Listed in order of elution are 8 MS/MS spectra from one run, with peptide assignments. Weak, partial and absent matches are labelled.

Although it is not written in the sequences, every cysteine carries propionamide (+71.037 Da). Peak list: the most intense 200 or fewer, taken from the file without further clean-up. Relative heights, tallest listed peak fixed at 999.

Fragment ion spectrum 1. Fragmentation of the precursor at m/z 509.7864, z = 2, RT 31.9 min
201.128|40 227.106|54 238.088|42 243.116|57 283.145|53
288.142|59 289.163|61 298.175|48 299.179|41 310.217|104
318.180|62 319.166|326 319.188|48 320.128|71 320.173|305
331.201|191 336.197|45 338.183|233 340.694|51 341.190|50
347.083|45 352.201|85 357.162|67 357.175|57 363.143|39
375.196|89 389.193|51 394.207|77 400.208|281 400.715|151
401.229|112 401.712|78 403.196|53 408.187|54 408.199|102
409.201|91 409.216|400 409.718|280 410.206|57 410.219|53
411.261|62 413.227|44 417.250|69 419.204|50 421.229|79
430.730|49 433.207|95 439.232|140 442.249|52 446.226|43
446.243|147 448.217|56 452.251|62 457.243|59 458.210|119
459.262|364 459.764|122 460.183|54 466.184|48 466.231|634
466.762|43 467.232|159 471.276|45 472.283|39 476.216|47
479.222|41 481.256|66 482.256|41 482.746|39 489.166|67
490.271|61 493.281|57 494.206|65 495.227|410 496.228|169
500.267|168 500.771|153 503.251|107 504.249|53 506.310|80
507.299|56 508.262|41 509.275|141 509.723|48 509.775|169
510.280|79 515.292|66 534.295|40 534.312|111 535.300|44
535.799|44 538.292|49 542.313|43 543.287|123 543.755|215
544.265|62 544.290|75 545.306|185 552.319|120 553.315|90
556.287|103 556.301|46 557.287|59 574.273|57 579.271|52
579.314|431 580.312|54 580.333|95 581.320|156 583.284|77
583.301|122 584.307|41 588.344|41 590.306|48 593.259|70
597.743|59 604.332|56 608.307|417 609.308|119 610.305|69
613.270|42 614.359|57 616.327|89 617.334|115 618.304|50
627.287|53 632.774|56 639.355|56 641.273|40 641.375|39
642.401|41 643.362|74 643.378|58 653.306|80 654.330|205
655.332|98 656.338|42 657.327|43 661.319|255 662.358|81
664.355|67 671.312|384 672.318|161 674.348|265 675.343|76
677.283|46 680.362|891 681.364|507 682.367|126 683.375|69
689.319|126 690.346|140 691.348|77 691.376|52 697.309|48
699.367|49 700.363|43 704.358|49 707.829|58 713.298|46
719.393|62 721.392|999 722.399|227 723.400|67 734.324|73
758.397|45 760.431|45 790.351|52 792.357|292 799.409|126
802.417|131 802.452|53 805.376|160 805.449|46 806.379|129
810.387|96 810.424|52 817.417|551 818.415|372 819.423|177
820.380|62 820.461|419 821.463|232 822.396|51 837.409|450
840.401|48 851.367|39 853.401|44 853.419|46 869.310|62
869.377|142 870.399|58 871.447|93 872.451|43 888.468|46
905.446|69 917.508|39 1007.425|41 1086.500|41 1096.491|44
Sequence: TPVLLSCSK - 0.99
Elemental formula: C44H79N11O14S
Monoisotopic mass: 1017.5529 Da
Share of listed intensity explained: 16%
Source protein: Alsin (ALS2, Q96Q42)
Protein positions: 658-666
Organism: Homo sapiens
Residues whose order the peaks leave open: C7-K9
Fragment ions:
298.175  b(3)+
408.187  y(3)+
411.261  b(4)+
459.262  y(8)++
459.764  y(8)++ isotope
495.227  y(4)+
496.228  y(4)+ isotope
608.307  y(5)+
609.308  y(5)+ isotope
721.392  y(6)+
722.399  y(6)+ isotope
723.400  y(6)+ 2nd isotope
802.452  y(7)-H2O+
820.461  y(7)+
821.463  y(7)+ isotope
917.508  y(8)+
Likely also present: SLHTLFGDK [z=2] - b(3)+ 338.183, b(4)+ 439.232, y(4)+ 466.231, b(5)+ 552.319, y(5)+ 579.314, y(6)+ 680.362, y(7)+ 817.417

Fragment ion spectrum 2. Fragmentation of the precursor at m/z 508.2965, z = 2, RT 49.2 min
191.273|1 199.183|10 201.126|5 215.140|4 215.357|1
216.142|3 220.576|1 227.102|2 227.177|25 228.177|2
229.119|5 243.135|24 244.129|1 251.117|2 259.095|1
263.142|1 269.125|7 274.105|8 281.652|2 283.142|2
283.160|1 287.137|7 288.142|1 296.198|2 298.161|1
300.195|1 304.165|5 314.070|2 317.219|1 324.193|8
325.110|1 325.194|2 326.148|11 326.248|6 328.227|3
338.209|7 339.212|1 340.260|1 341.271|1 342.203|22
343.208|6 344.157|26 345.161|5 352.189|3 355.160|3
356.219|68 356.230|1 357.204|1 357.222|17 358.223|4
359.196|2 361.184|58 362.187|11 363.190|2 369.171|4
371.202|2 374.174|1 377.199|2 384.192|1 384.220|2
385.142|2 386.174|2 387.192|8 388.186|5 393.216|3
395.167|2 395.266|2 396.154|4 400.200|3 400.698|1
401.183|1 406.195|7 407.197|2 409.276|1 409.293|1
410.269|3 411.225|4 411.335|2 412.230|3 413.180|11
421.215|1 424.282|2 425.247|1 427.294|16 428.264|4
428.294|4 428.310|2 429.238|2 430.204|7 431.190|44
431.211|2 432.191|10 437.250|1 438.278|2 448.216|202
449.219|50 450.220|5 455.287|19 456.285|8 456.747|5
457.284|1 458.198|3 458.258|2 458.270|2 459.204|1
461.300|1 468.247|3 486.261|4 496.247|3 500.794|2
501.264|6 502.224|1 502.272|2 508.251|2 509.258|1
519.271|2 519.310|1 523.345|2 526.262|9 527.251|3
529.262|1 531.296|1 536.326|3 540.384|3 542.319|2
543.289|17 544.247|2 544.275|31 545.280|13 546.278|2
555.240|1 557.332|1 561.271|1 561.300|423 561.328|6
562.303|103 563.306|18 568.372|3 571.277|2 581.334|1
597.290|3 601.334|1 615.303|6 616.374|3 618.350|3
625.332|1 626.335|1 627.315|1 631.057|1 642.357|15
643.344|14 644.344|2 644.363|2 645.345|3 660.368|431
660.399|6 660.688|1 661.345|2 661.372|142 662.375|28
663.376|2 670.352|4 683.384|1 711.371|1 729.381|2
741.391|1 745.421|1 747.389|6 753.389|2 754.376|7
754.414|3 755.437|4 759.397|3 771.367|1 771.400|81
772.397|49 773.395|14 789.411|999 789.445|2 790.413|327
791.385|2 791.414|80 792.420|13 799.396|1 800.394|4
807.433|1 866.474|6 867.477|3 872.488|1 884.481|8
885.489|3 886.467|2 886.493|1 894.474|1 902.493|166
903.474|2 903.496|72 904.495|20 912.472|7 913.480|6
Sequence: LLEVLSGER - 0.50; alternatively LLEVISGER - 0.50
The I/L forms fit the peaks equally well.
Fragment ions, taking the likeliest candidate:
199.183  a(2)+
201.126  internal LS
215.140  internal LE-CO
227.177  b(2)+
229.119  internal EV
243.135  internal LE
274.105  internal SGE
287.137  y(2)-NH3+
288.142  y(2)-NH3+ isotope
304.165  y(2)+
324.193  internal LEV-H2O
325.194  internal LEV-H2O isotope
328.227  a(3)+
338.209  b(3)-H2O+
339.212  b(3)-H2O+ isotope
342.203  internal LEV
343.208  internal LEV isotope
344.157  y(3)-NH3+
345.161  y(3)-NH3+ isotope
356.219  b(3)+
357.222  b(3)+ isotope
358.223  b(3)+ 2nd isotope
361.184  y(3)+
362.187  y(3)+ isotope
363.190  y(3)+ 2nd isotope
427.294  a(4)+
428.294  a(4)+ isotope
429.238  internal EVLS
430.204  y(4)-H2O+
431.190  y(4)-NH3+
431.211  y(4)-H2O+ isotope
432.191  y(4)-NH3+ isotope
448.216  y(4)+
449.219  y(4)+ isotope
450.220  y(4)+ 2nd isotope
455.287  b(4)+
456.285  b(4)+ isotope
457.284  b(4)+ 2nd isotope
543.289  y(5)-H2O+
544.275  y(5)-NH3+
545.280  y(5)-NH3+ isotope
561.300  y(5)+
562.303  y(5)+ isotope
563.306  y(5)+ 2nd isotope
568.372  b(5)+
642.357  y(6)-H2O+
643.344  y(6)-NH3+
644.344  y(6)-NH3+ isotope
660.368  y(6)+
771.400  y(7)-H2O+
772.397  y(7)-H2O+ isotope
773.395  y(7)-H2O+ 2nd isotope
789.411  y(7)+
790.413  y(7)+ isotope
791.414  y(7)+ 2nd isotope
792.420  y(7)+ 3rd isotope
884.481  y(8)-H2O+
885.489  y(8)-H2O+ isotope
886.493  y(8)-H2O+ 2nd isotope
902.493  y(8)+
903.496  y(8)+ isotope
904.495  y(8)+ 2nd isotope

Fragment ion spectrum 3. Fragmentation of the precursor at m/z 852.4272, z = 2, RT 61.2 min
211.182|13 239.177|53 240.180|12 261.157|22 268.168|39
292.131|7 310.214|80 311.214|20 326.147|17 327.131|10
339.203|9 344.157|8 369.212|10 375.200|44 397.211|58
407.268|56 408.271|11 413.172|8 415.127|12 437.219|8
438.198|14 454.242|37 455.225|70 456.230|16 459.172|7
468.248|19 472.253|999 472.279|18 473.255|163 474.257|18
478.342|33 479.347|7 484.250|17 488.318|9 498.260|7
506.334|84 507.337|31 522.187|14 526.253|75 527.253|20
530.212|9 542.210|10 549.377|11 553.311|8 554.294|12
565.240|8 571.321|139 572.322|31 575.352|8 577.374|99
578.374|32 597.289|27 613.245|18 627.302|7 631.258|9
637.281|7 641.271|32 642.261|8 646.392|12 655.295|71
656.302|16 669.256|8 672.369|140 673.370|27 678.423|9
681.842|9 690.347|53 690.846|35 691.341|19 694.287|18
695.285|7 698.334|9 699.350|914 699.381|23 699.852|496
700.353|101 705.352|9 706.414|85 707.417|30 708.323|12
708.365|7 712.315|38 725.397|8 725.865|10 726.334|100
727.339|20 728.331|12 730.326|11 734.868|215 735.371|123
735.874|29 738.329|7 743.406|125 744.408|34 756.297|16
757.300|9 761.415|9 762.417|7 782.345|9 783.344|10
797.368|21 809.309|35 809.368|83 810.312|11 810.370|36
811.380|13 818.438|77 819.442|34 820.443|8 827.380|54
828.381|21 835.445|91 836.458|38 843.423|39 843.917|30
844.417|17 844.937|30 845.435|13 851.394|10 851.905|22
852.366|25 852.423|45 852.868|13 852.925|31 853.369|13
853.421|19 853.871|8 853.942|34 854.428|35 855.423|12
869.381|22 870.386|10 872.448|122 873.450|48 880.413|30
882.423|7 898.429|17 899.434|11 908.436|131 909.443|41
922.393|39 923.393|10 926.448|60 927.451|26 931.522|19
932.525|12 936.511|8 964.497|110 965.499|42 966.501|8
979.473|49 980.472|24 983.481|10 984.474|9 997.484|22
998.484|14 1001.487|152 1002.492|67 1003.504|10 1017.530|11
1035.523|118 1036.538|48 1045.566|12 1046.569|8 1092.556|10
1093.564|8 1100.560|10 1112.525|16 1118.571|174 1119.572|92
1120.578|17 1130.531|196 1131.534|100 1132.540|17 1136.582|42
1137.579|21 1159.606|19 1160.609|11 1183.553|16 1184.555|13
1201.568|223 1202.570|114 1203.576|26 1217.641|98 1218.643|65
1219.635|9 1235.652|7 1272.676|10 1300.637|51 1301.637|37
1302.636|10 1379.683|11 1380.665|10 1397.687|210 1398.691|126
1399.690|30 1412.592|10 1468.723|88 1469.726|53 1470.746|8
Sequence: QECLNNIGDASSLIR - 0.90
Elemental formula: C69H118N22O26S
Monoisotopic mass: 1702.8308 Da
Share of listed intensity explained: 7%
Source protein: Transportin-2 (TNPO2, O14787)
Protein positions: 91-105
Organism: Homo sapiens
Residues whose order the peaks leave open: Q1-L4, S12-R15
Fragment ions:
415.127  b(3)-NH3+
488.318  y(4)+
575.352  y(5)+
641.271  b(5)-H2O+
642.261  b(5)-NH3+
646.392  y(6)+
743.406  y(7)-H2O+
744.408  y(7)-H2O+ isotope
756.297  b(6)-NH3+
757.300  b(6)-NH3+ isotope
761.415  y(7)+
762.417  y(7)+ isotope
818.438  y(8)+
819.442  y(8)+ isotope
820.443  y(8)+ 2nd isotope
843.423  precursor-H2O++
843.917  precursor-H2O++ isotope
844.417  precursor-H2O++ 2nd isotope
852.423  precursor++
852.925  precursor++ isotope
853.421  precursor++ 2nd isotope
869.381  b(7)-NH3+
870.386  b(7)-NH3+ isotope
931.522  y(9)+
932.525  y(9)+ isotope
1045.566  y(10)+
1046.569  y(10)+ isotope
1159.606  y(11)+
1160.609  y(11)+ isotope
Likely also present: YQDDFLLDESECR [z=2] - b(2)+ 292.131, b(4)+ 522.187, y(4)+ 565.240, b(5)+ 669.256, y(5)+ 694.287, y(6)+ 809.309, y(7)+ 922.393

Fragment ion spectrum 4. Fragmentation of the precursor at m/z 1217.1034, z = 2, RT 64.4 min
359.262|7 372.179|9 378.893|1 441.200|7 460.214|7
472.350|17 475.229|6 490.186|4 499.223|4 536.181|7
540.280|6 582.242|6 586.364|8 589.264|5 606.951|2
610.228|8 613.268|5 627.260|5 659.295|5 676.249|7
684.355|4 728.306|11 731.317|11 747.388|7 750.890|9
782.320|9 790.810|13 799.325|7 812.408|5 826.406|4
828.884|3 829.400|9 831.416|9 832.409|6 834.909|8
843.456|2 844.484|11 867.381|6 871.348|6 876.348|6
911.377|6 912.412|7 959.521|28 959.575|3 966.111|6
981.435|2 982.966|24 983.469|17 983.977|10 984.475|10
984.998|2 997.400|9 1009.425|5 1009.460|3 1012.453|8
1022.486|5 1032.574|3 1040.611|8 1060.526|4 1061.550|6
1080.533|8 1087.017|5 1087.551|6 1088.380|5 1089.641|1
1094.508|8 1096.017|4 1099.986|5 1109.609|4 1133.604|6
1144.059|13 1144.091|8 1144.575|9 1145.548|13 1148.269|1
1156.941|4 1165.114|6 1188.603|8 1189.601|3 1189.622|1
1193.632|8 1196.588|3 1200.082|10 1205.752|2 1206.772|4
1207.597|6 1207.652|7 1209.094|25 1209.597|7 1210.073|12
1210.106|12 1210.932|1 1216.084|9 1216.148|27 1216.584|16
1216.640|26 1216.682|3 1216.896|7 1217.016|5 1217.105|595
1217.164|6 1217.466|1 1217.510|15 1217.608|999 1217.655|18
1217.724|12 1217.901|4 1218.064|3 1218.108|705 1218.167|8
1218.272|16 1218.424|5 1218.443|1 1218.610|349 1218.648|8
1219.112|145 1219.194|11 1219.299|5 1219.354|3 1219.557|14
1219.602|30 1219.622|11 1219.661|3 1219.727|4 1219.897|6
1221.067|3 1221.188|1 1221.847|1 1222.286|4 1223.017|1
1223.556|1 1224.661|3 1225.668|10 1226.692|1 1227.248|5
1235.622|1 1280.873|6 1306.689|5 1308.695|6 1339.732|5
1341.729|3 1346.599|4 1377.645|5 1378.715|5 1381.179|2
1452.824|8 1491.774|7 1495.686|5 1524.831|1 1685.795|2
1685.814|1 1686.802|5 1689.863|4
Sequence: SCSNFTAQALNHGTETEVLLVK - 0.80; alternatively CSSNFTAQALNHGTETEVLLVK - 0.10
The order of two neighbouring residues is in doubt.
Fragment ions, taking the likeliest candidate:
359.262  y(3)+
472.350  y(4)+
610.228  b(5)+
782.320  b(7)+
867.381  b(16)++
981.435  b(18)++
1094.508  b(10)+
1144.059  b(21)++
1207.652  y(11)-H2O+
1217.105  precursor++
1225.668  y(11)+
1339.732  y(12)+
1452.824  y(13)+

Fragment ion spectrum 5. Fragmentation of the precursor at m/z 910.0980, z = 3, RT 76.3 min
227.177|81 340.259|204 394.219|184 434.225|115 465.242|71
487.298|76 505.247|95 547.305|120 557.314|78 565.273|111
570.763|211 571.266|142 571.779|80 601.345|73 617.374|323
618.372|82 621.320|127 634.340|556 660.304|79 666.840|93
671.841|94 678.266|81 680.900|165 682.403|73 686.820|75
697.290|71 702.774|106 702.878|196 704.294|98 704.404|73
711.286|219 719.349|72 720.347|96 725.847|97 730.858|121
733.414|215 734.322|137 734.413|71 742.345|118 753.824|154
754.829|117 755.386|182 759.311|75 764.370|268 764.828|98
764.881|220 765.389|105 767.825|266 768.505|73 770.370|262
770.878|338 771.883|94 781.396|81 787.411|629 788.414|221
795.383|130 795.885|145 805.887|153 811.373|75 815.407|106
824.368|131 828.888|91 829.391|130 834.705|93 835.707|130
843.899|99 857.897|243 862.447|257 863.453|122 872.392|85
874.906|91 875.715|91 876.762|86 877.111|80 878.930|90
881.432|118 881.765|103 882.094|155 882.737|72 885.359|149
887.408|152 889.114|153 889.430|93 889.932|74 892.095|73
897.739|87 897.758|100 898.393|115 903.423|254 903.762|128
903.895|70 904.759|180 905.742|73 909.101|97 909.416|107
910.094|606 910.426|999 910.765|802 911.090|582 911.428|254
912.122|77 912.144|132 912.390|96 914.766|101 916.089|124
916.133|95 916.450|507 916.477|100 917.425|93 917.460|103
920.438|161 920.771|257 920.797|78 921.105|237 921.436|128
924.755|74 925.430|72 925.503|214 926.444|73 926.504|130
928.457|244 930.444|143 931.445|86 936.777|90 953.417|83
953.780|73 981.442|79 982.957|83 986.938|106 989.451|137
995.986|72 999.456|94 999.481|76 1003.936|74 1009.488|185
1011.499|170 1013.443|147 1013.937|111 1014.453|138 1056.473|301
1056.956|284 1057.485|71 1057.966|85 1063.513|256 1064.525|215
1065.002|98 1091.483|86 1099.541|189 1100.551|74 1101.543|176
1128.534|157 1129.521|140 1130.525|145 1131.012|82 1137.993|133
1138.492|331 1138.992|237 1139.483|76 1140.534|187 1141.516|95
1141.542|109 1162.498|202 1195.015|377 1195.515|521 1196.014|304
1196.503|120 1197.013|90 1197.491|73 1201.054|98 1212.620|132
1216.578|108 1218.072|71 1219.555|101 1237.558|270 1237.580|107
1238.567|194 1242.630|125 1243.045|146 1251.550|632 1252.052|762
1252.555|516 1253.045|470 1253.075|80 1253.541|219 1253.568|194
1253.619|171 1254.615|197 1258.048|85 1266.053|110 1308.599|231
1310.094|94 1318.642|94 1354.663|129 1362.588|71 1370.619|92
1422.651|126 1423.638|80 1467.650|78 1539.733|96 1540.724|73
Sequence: LILNYSPRDEEEEMM(+15.99)EVSLDATK - 0.95
Elemental formula: C115H186N28O44S2
Monoisotopic mass: 2727.2619 Da
Share of listed intensity explained: 32%
Source protein: Tenascin-R (TNR, Q92752)
Protein positions: 804-826
Organism: Homo sapiens
Residues whose order the peaks leave open: P7-E13, D20-K23
Fragment ions:
227.177  b(2)+
340.259  b(3)+
434.225  y(4)+
505.247  y(9)++
547.305  y(5)+
570.763  y(10)++
571.266  y(10)++ isotope
617.374  b(5)+
634.340  y(6)+
704.404  b(6)+
733.414  y(7)+
734.413  y(7)+ isotope
834.705  y(21)+++
862.447  y(8)+
863.453  y(8)+ isotope
910.094  precursor+++
910.426  precursor+++ isotope
910.765  precursor+++ 2nd isotope
989.451  b(16)-H2O++
1003.936  y(17)-H2O++
1009.488  y(9)+
1056.473  y(18)++
1091.483  b(18)++
1137.993  y(19)++
1138.492  y(19)++ isotope
1138.992  y(19)++ 2nd isotope
1139.483  y(19)++ 3rd isotope
1140.534  y(10)+
1141.542  y(10)+ isotope
1195.015  y(20)++
1195.515  y(20)++ isotope
1196.014  y(20)++ 2nd isotope
1219.555  y(21)-CH4SO++
1243.045  y(21)-NH3++
1251.550  y(21)++
1252.052  y(21)++ isotope
1252.555  y(21)++ 2nd isotope

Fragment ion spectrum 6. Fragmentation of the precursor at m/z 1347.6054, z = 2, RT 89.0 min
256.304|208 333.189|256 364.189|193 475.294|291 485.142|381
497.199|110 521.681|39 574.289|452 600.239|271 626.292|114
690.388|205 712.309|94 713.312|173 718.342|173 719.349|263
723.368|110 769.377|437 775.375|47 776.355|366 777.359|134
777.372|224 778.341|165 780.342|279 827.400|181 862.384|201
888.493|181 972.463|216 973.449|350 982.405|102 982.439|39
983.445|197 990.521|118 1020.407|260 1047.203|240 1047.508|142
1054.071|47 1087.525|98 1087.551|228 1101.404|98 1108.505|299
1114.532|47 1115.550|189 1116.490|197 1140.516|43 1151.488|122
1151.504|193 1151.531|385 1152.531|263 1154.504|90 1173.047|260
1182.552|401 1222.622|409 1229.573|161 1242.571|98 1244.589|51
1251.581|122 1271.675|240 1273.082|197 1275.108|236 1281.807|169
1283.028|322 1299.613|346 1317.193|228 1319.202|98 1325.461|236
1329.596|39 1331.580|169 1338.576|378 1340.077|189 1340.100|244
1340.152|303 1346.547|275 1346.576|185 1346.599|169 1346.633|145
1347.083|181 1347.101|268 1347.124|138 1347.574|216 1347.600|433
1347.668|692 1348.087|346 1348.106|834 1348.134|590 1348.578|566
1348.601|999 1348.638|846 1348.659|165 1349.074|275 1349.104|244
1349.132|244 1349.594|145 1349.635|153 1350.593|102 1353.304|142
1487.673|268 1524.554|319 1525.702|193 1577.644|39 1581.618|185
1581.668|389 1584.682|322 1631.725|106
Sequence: DSFIYSTWLEDSVSTTSGGSSPDAGK - 0.90
Elemental formula: C116H172N28O46
Monoisotopic mass: 2693.1981 Da
Share of listed intensity explained: 21%
Source protein: Isoform 2 of Rap1 GTPase-activating protein 1 (RAP1GAP, P47736-2)
Protein positions: 631-656
Organism: Homo sapiens
Residues whose order the peaks leave open: D1-F3, T7-L9, D11-V13, S14-T16, S17-G18, G19-S20, S21-K26
Fragment ions:
574.289  y(6)+
626.292  b(5)+
713.312  b(6)+
718.342  y(8)+
862.384  y(10)+
982.439  b(8)-H2O+
1116.490  y(22)++
1151.504  y(13)+
1173.047  y(23)++
1242.571  b(10)+
1338.576  precursor-H2O++
1347.600  precursor++
1348.106  precursor++ isotope
1348.601  precursor++ 2nd isotope
1525.702  b(13)-H2O+
1581.668  y(17)+

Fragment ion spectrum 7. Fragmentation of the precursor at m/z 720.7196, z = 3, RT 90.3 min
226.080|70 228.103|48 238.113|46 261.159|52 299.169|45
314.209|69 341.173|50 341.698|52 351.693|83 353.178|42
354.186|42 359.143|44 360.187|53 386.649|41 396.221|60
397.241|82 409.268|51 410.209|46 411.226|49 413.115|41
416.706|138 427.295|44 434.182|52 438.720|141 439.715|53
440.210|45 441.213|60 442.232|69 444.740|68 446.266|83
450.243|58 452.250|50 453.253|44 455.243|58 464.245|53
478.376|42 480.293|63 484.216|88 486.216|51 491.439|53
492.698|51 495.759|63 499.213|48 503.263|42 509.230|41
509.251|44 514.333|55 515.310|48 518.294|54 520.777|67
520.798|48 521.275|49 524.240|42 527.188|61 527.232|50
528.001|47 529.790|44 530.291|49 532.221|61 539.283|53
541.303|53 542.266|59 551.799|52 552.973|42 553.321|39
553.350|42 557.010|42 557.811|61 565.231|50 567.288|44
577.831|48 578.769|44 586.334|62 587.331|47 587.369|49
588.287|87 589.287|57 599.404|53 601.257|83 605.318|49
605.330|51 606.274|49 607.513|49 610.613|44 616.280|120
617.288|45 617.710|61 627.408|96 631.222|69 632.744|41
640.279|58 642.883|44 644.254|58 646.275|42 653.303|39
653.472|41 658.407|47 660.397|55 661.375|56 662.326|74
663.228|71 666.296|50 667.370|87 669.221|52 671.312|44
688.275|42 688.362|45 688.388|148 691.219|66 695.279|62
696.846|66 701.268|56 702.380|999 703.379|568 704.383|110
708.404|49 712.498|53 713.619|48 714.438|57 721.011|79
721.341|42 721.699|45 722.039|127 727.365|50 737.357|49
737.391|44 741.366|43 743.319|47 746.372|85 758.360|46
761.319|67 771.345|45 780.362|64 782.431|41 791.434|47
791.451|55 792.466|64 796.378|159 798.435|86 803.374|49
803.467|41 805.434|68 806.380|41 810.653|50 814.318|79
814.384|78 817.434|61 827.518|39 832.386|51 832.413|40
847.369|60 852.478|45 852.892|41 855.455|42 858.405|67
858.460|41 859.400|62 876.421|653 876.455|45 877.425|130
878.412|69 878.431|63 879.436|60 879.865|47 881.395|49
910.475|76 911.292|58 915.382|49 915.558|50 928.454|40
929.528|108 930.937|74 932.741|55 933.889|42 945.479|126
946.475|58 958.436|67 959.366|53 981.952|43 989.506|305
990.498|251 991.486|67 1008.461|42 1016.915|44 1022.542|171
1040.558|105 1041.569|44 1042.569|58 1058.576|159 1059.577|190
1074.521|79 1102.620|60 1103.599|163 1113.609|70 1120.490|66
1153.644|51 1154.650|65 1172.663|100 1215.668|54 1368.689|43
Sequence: ELQSSSLSLLLLCPSSAVNK - 0.90
Elemental formula: C93H162N24O32S
Monoisotopic mass: 2159.1508 Da
Share of listed intensity explained: 33%
Source protein: Probable E3 ubiquitin-protein ligase HECTD4 (HECTD4, Q9Y4D8)
Protein positions: 3661-3680
Organism: Homo sapiens
Residues whose order the peaks leave open: E1-L7, S16-V18, N19-K20
Fragment ions:
261.159  y(2)+
314.209  internal LSL
351.693  y(7)++
353.178  b(3)-H2O+
427.295  internal LSLL
438.720  y(8)++
440.210  b(4)-H2O+
442.232  internal PSSAV
518.294  y(5)+
551.799  y(10)++
588.287  y(6)-NH3+
589.287  y(6)-NH3+ isotope
605.330  y(6)+
702.380  y(7)+
703.379  y(7)+ isotope
704.383  y(7)+ 2nd isotope
708.404  y(13)++
727.365  b(7)-H2O+
814.384  b(8)-H2O+
832.413  b(8)+
858.405  y(8)-H2O+
876.421  y(8)+
877.425  y(8)+ isotope
878.431  y(8)+ 2nd isotope
879.436  y(8)+ 3rd isotope
928.454  b(9)-NH3+
945.479  b(9)+
946.475  b(9)+ isotope
989.506  y(9)+
1040.558  b(10)-H2O+
1041.569  b(10)-H2O+ isotope
1058.576  b(10)+
1059.577  b(10)+ isotope
1153.644  b(11)-H2O+
1154.650  b(11)-NH3+
1215.668  y(11)+

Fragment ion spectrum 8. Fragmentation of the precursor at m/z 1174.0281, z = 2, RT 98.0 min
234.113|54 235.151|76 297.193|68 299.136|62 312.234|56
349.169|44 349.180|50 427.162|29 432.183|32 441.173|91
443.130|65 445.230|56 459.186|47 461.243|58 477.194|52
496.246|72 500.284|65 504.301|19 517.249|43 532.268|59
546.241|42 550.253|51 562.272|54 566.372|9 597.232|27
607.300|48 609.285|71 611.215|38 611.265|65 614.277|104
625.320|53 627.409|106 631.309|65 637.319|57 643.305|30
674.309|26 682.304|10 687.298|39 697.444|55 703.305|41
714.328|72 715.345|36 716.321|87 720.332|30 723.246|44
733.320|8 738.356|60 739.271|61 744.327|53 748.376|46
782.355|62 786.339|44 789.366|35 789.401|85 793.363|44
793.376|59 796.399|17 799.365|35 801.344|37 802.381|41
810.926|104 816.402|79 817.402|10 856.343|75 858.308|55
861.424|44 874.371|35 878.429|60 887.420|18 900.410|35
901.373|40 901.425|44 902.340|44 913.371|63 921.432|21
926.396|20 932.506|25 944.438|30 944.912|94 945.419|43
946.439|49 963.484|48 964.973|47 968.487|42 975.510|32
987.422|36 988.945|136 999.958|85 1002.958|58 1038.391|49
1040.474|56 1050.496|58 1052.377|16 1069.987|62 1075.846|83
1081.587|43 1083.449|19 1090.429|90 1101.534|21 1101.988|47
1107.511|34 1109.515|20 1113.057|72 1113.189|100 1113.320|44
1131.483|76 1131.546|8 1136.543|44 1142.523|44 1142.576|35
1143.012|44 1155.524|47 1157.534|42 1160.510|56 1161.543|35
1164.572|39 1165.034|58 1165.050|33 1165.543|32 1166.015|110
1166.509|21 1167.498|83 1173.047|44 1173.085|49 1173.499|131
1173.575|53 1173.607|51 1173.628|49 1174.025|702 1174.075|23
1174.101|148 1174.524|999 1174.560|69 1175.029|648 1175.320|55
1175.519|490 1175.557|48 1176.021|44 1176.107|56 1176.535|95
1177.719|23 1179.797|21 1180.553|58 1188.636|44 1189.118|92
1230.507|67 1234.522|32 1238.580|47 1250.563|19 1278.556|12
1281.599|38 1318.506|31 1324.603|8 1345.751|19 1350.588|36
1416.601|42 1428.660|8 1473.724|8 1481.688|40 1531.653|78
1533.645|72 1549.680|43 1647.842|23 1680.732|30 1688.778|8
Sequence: AGQSDPFLGMIM(+15.99)GLGGGMDFDSK - 0.90
Elemental formula: C100H155N25O34S3
Monoisotopic mass: 2346.0330 Da
Share of listed intensity explained: 30%
Source protein: NAD-dependent protein deacetylase sirtuin-2 (SIRT2, Q8IXJ6)
Protein positions: 290-312
Organism: Homo sapiens
Residues whose order the peaks leave open: A1-D5, P6-F7, G9-I11, M12-L14, G16-M18, D21-K23
Fragment ions:
349.169  y(3)+
441.173  b(5)-H2O+
459.186  b(5)+
496.246  y(4)+
611.265  y(5)+
703.305  b(7)+
799.365  b(8)-NH3+
816.402  b(8)+
817.402  b(8)+ isotope
856.343  y(8)+
913.371  y(9)+
987.422  b(10)-NH3+
1165.034  precursor-H2O++
1165.543  precursor-H2O++ isotope
1166.509  y(12)-CH4SO+
1174.025  precursor++
1174.524  precursor++ isotope
1175.029  precursor++ 2nd isotope
1230.507  y(12)+
1531.653  y(15)+

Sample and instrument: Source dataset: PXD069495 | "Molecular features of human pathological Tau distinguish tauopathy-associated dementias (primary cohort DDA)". The sample was taken from Homo sapiens. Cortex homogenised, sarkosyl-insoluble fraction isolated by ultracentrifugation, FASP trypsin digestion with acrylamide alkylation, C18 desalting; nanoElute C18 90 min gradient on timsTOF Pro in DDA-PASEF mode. Experimental condition: material: cerebral cortex; clinical group: chronic traumatic encephalopathy; extract: sarkosyl-insoluble fraction. The protein sample was treated with trypsin for digestion. Recorded on timsTOF Pro.